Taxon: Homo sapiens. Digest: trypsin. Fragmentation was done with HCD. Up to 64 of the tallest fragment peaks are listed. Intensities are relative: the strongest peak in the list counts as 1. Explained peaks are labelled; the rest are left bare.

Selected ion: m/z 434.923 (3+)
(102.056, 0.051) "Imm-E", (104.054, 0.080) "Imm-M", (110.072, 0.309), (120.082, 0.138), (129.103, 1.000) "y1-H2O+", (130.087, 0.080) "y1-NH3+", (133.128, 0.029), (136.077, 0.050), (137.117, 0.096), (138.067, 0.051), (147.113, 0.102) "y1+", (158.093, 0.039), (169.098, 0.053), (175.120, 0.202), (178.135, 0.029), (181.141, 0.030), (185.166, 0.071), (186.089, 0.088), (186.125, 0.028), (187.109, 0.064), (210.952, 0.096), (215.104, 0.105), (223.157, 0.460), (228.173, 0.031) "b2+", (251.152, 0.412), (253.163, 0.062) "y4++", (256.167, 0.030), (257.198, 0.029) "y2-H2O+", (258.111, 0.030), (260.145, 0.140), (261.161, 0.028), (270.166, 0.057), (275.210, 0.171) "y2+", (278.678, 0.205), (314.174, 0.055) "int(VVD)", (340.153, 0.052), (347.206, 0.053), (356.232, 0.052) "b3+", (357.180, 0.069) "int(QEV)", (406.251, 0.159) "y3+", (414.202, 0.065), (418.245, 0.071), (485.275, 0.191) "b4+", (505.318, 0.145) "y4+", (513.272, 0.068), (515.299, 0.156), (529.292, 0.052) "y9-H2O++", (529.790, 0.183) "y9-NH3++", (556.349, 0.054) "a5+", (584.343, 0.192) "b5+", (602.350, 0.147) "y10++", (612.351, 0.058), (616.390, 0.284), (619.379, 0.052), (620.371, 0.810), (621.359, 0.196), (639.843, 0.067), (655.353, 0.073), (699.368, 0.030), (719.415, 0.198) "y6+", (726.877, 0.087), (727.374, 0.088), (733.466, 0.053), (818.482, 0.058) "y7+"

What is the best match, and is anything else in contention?
VKQEVVDVMKK
Reliability: secure
Other possibilities: none close

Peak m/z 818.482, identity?
You are looking at y7+ at m/z 818.482, which corresponds to the last 7 residues (VVDVMKK), charge 1+.

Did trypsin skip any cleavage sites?
2; cleavage was missed after K2 and K10.

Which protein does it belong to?
Golgin subfamily A member 4 (GOLGA4, Q13439), residues 462 to 472.